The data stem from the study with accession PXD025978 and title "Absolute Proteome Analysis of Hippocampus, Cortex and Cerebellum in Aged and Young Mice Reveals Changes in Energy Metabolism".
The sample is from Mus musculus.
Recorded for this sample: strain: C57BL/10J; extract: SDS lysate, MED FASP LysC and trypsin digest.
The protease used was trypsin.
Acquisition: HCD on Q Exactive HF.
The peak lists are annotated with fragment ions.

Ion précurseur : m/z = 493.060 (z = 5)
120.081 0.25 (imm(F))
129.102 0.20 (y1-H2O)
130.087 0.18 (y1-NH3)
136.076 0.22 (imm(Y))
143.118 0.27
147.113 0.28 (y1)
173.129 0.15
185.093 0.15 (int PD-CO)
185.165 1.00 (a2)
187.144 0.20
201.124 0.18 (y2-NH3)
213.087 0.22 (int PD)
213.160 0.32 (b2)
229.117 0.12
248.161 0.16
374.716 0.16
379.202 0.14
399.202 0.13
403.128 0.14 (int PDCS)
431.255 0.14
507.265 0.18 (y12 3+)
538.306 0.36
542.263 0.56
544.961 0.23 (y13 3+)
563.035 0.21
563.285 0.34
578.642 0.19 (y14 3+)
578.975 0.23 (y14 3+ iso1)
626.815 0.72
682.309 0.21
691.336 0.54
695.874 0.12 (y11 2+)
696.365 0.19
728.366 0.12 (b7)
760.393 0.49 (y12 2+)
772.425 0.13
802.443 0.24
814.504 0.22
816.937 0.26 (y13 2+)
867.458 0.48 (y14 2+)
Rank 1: VIPDCSLTLEDFVRYRHQAAK, probable, 90%
Modified residues: none; Calculated mass: 2460.2584 Da; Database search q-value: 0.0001; From protein: PHD finger protein 24 (Phf24, Q80TL4); Taxon: Mus musculus; Neutral mass: 2460.264 Da; Residues whose order the peaks leave open: V1-I2, P3-L7, D11-A20